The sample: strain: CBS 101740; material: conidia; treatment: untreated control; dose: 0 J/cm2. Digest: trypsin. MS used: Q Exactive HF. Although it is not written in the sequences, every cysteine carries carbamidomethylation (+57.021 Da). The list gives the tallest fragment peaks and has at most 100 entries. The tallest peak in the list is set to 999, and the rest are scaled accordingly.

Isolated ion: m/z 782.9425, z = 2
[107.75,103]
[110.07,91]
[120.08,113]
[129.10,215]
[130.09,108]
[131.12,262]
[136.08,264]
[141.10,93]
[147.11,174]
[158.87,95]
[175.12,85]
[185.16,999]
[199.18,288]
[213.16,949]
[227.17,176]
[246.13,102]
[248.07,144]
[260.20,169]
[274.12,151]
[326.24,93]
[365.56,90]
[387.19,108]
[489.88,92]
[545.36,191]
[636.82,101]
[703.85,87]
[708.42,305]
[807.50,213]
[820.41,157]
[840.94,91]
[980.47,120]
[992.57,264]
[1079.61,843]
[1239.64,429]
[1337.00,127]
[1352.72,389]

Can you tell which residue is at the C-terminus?
Lysine (K)

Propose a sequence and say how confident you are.
1) VILCSGQVYTALLK: 99%

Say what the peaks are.
y1-H2O 129.10, y1-NH3 130.09, imm(Y) 136.08, y1 147.11, a2 185.16, internal-IL-CO 199.18, b2 213.16, internal-IL 227.17, internal-LC-CO 246.13, internal-CS 248.07, y2 260.20, internal-LC 274.12, b3 326.24, y5 545.36, y6 708.42, y7 807.50, y9 992.57, y10 1079.61, y11 1239.64, y12 1352.72